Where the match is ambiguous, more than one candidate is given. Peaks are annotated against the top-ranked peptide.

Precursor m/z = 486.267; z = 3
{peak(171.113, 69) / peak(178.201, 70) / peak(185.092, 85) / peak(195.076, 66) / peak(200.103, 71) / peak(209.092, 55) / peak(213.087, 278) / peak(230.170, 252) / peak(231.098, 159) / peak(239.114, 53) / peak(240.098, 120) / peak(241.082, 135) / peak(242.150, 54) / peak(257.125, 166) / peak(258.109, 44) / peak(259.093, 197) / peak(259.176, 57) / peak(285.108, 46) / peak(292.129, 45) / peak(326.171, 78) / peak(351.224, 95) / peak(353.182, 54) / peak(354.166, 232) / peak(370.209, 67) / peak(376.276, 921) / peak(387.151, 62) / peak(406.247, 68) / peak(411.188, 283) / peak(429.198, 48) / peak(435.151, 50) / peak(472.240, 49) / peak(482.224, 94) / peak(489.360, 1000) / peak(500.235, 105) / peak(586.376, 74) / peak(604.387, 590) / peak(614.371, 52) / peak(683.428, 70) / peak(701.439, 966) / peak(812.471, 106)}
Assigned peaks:
y1 376.276
y2 489.360
y3 604.387
y4 701.439
y4 2+ 351.224
b2 259.093
b4 429.198
b5 500.235
y3-H2O 586.376
y4-H2O 683.428
y5-NH3 812.471
y5-H2O 2+ 406.247
b2-H2O 241.082
b3-H2O 354.166
b4-H2O 411.188
b5-H2O 482.224
a2 231.098
a5 472.240
internal-LG 171.113
internal-PD-CO 185.092
internal-AQ 200.103
internal-PD 213.087
internal-LGA 242.150
internal-QQ 257.125
internal-PDL 326.171
internal-LGAQ 370.209
cleaved tag 230.170
Top candidate: EELGAQQPDLK[TMT6plex]
Confidence: very high, 99%
Not ruled out: n/a
Monoisotopic mass: 1455.7772 Da; Matched intensity: 89%; Bonds covered: 7 of 10; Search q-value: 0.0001; Organism: Mus musculus; Order not fixed by the main ion series: L3-G4

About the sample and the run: The sample material stems from Mus musculus. Recorded for this sample: run type: fraction series; material: liver; genotype: Hlcs floxed; time: 24 h fasted; tmt mix: eGFP-injected control and iCre-injected Hlcs liver knockout; fraction: 1. Protease used: trypsin. How were the spectra acquired? On Orbitrap Fusion Lumos, using HCD.